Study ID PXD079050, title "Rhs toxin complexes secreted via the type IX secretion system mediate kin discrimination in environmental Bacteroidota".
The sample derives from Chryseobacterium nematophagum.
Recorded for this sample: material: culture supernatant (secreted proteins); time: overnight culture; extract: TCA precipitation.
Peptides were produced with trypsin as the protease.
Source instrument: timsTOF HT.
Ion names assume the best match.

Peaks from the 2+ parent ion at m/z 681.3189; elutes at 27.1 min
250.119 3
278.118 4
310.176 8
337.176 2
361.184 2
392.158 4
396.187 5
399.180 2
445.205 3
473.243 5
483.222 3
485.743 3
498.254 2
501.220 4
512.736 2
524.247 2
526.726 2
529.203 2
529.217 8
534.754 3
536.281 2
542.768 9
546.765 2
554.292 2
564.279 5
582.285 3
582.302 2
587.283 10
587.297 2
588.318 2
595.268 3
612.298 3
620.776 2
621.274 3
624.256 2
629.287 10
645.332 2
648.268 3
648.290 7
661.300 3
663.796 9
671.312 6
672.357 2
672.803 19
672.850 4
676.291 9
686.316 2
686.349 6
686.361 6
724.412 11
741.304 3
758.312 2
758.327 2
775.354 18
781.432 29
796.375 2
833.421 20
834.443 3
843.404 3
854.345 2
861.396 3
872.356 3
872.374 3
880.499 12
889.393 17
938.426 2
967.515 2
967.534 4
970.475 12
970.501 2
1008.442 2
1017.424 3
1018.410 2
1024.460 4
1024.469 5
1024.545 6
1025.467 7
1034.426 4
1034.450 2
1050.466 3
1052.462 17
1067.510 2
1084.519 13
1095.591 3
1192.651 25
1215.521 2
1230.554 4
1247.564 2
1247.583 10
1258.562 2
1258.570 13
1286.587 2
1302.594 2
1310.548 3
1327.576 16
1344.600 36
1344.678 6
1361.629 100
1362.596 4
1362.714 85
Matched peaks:
310.176,y2 +YK
473.243,y3 +Y
587.283,y4 +N
686.349,y5 +V
833.421,y6 +F
970.475,y7 +H
485.743,y7++
1084.519,y8 +N
542.768,y8++
1247.583,y9 +Y
278.118,b2 +NY
392.158,b3 +N
529.217,b4 +H
676.291,b5 +F
775.354,b6 +V
889.393,b7 +N
445.205,b7++
1052.462,b8 +Y
526.726,b8++
1215.521,b9 +Y
1067.510,y8-NH3
1230.554,y9-NH3
758.327,b6-NH3
872.374,b7-NH3
1034.450,b8-H2O
250.119,a2
501.220,a4
648.290,a5
861.396,a7
1024.469,a8
672.803,p-NH3++
1361.629,p
399.180,NHF internal
524.247,FVNY internal
1025.467,a8 iso1
Proposed peptide: NYNHFVNYYK (99%)
Monoisotopic mass: 1360.6200 Da; Explained intensity: 46%; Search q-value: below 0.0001; Stretches of unproven order: none